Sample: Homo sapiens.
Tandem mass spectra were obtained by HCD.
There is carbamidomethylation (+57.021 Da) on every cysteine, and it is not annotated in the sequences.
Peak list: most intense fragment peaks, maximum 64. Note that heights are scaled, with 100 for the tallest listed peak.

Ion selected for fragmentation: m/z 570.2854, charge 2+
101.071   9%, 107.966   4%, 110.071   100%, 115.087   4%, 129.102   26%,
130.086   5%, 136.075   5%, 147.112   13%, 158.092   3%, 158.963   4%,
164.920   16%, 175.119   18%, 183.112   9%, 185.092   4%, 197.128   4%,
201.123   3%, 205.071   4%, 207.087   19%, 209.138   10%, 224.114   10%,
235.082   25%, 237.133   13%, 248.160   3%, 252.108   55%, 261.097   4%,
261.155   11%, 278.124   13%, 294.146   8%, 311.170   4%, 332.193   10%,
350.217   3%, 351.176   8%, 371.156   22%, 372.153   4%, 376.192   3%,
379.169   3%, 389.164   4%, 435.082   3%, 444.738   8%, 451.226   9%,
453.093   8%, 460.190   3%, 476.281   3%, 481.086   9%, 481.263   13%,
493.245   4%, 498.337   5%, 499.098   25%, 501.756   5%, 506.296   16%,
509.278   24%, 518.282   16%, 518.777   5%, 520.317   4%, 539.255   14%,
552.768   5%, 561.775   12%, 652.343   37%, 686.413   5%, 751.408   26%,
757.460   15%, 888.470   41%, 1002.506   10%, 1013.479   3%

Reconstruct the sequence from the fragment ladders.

Since the precursor at m/z 570.2854 has charge 2+, its neutral mass is 1138.556 Da.

For the y series, read from the C-terminus and start from water plus a proton (19.018):
y1 175.119: +156.101 = R
y3 376.192: +201.073 = tentatively N + S, order unknown
y4 539.255: +163.063 = Y
y5 652.343: +113.088 = L/I
y6 751.408: +99.065 = V
y7 888.470: +137.062 = H
y8 1002.506: +114.036 = N
Remainder from the last y ion to MH+: 137.06 = H

b series from the N-terminal end, starting value H+ (1.007):
b2 252.108: +251.101 = tentatively H + N, order unknown
b3 389.164: +137.056 = H

Putting the steps together: HNHVLY<201.073>R. This is not a full sequence. L stands for leucine or isoleucine, which have the same mass.

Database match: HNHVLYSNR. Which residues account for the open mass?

201.073: SN, 201.075 by calculation
Total: 1138.563 Da calculated, 1138.556 Da from the precursor.

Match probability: 99%
Labelled peaks: 110.071 H immonium, 252.108 b2, 888.470 y7, 652.343 y5, 751.408 y6, 235.082 b2-NH3, 371.156 b3-H2O, 175.119 y1, 539.255 y4, 237.133 internal-HV, 561.775 prec-NH3^2+, 209.138 internal-HV-CO, 224.114 a2, 1002.506 y8, 444.738 y7^2+, 351.176 internal-NHV, 136.075 Y immonium, 501.756 y8^2+, 389.164 b3, 493.245 y8-NH3^2+, 350.217 internal-HVL, 376.192 y3, 158.092 y1-NH3